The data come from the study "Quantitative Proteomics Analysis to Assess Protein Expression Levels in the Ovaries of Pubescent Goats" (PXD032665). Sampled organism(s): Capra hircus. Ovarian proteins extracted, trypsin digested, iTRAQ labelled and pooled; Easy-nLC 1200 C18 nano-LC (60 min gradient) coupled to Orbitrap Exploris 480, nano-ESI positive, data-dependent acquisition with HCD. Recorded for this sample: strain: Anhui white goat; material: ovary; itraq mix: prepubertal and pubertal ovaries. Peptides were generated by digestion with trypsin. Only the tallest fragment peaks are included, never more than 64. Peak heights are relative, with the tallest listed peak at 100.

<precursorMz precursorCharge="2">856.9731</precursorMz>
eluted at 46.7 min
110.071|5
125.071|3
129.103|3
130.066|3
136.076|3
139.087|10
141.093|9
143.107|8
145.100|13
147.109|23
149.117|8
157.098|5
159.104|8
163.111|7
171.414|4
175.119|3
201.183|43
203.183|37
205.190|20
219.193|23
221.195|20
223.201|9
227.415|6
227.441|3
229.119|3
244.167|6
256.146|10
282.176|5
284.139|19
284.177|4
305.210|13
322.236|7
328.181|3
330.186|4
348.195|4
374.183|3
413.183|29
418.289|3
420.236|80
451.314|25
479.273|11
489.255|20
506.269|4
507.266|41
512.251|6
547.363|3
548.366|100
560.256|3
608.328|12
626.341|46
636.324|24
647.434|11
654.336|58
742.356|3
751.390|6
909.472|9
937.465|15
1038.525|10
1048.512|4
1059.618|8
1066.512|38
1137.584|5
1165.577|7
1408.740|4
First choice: [iTRAQ8plex]-DSFPWEVPK[iTRAQ8plex]
Match confidence: 0.99
Modified residues: an iTRAQ 8-plex tag on the N-terminus and an iTRAQ 8-plex tag on K9; Share of listed intensity explained: 57%; Backbone bonds with an ion: 8 of 8; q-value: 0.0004; Protein: S-adenosylmethionine synthase (MAT2A, A0A8C2P6P0); Species: Capra hircus; Precursor neutral mass: 1711.932 Da; Order not fixed by the main ion series: none
Assignments:
110.071|5 "unknown"
125.071|3 "unknown"
129.103|3 "unknown"
130.066|3 "unknown"
136.076|3 "unknown"
139.087|10 "unknown"
141.093|9 "unknown"
143.107|8 "unknown"
145.100|13 "unknown"
147.109|23 "unknown"
149.117|8 "unknown"
157.098|5 "unknown"
159.104|8 "unknown"
163.111|7 "unknown"
171.414|4 "unknown"
175.119|3 "unknown"
201.183|43 "unknown"
203.183|37 "unknown"
205.190|20 "unknown"
219.193|23 "unknown"
221.195|20 "unknown"
223.201|9 "unknown"
227.415|6 "unknown"
227.441|3 "unknown"
229.119|3 "unknown"
244.167|6 "unknown"
256.146|10 "unknown"
282.176|5 "unknown"
284.139|19 "int. PW"
284.177|4 "unknown"
305.210|13 "tag ion"
322.236|7 "unknown"
328.181|3 "unknown"
330.186|4 "unknown"
348.195|4 "unknown"
374.183|3 "unknown"
413.183|29 "unknown"
418.289|3 "unknown"
420.236|80 "b1"
451.314|25 "y1"
479.273|11 "a2"
489.255|20 "b2-18"
506.269|4 "unknown"
507.266|41 "b2"
512.251|6 "unknown"
547.363|3 "unknown"
548.366|100 "y2"
560.256|3 "unknown"
608.328|12 "unknown"
626.341|46 "a3"
636.324|24 "b3-18"
647.434|11 "y3"
654.336|58 "b3"
742.356|3 "unknown"
751.390|6 "b4"
909.472|9 "a5"
937.465|15 "b5"
1038.525|10 "unknown"
1048.512|4 "b6-18"
1059.618|8 "y6"
1066.512|38 "b6"
1137.584|5 "a7"
1165.577|7 "b7"
1408.740|4 "unknown"